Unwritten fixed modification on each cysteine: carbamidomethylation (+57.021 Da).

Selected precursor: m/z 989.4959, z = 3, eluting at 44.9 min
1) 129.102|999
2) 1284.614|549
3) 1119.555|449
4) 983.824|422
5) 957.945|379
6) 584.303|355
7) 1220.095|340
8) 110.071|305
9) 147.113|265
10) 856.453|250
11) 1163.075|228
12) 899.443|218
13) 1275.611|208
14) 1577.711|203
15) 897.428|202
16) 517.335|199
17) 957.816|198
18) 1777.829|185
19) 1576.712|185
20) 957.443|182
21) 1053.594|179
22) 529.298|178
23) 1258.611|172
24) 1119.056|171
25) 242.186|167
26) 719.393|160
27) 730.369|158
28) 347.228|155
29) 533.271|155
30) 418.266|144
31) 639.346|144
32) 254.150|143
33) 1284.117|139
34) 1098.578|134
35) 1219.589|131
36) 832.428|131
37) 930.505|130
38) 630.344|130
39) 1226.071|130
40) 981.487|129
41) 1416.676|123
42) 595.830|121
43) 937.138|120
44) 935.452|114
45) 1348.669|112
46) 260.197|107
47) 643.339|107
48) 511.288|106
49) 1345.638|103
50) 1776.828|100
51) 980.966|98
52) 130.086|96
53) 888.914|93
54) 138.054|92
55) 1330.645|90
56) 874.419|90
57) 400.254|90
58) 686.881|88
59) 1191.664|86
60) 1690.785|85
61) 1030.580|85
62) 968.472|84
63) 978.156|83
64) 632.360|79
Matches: {"ASLKENSPLLHSICSACLEHSDVASLK": "99%"}
Modifications: only the fixed ones | Chemical formula: C125H208N36O43S2 | Precursor mass error: +0.7 ppm | Share of listed intensity explained: 70% | Protein match: Catenin alpha-3 (CTNNA3, Q9UI47) | Species: Homo sapiens | Observed mass: 2965.466 Da
Ions assigned: 110.071 -> imm. H; 129.102 -> y1-H2O; 130.086 -> y1-NH3; 147.113 -> y1; 242.186 -> y2-H2O; 254.150 -> b3-H2O; 260.197 -> y2; 347.228 -> y3; 400.254 -> b4; 418.266 -> y4; 511.288 -> b5-H2O; 517.335 -> y5; 529.298 -> b5; 595.830 -> b11^2; 630.344 -> b12-H2O^2; 632.360 -> y6; 639.346 -> b12^2; 643.339 -> b6; 686.881 -> b13-H2O^2; 719.393 -> y7; 730.369 -> b7; 856.453 -> y8; 888.914 -> y16^2; 957.443 -> y17^2; 957.945 -> y17^2+i; 968.472 -> y9-NH3; 983.824 -> prec-NH3^3; 1053.594 -> b10; 1098.578 -> y10; 1119.056 -> y20^2; 1119.555 -> y20^2+i; 1219.589 -> y22^2; 1220.095 -> y22^2+i; 1258.611 -> y11; 1275.611 -> y23-NH3^2; 1284.117 -> y23^2; 1345.638 -> b25-NH3^2; 1416.676 -> y13; 1576.712 -> y14; 1577.711 -> y14+i; 1776.828 -> y16; 1777.829 -> y16+i

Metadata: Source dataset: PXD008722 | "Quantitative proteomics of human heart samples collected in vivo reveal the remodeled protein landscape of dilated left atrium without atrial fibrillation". Species of origin: Homo sapiens. Recorded for this sample: material: right atrium biopsy; clinical group: mitral valve regurgitation; fraction: 1. The peptides come from proteins digested with trypsin. Instrument = Q Exactive; fragmentation = HCD.